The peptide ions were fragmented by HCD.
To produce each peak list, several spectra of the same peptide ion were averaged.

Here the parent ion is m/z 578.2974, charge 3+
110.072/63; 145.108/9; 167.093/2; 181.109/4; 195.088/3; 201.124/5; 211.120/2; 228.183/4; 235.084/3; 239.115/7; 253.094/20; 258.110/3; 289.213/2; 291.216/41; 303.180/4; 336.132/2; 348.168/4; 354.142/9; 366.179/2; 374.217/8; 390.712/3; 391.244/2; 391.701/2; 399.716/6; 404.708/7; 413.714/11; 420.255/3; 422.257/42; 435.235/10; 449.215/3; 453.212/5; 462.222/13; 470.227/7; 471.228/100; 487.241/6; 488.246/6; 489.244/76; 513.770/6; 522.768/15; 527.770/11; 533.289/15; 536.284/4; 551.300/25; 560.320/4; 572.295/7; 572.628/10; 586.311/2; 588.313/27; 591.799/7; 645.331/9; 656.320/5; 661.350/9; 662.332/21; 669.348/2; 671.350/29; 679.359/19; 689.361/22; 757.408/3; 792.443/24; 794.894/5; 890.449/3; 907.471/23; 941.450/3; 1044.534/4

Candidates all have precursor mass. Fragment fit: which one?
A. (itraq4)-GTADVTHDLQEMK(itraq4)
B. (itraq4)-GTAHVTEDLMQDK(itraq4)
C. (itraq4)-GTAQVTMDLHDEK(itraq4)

A
The matched b and y ions number 19 for A, 3 for B and 4 for C.

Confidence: 0.99
Marked peaks: 110.07 = immonium H; 145.11 = tag ion; 201.12 = int. VT; 211.12 = int. TH-CO; 239.12 = int. TH; 253.09 = int. HD; 258.11 = int. QE; 291.22 = y1; 303.18 = b2; 336.13 = int. THD-H2O; 354.14 = int. THD; 366.18 = int. HDL; 374.22 = b3; 404.71 = b7-H2O++; 413.71 = b7++; 422.26 = y2; 453.21 = int. DVTH; 462.22 = b8-H2O++; 471.23 = b8++; 489.24 = b4; 522.77 = y7++; 527.77 = b9++; 533.29 = y3-H2O; 551.30 = y3; 560.32 = a5; 572.30 = parent-H2O+++; 572.63 = parent-NH3+++; 588.31 = b5; 591.80 = b10++; 656.32 = b11++; 661.35 = y4-H2O; 662.33 = y4-NH3; 671.35 = b6-H2O; 679.36 = y4; 689.36 = b6; 792.44 = y5; 890.45 = y6-NH3; 907.47 = y6; 941.45 = b8; 1044.53 = y7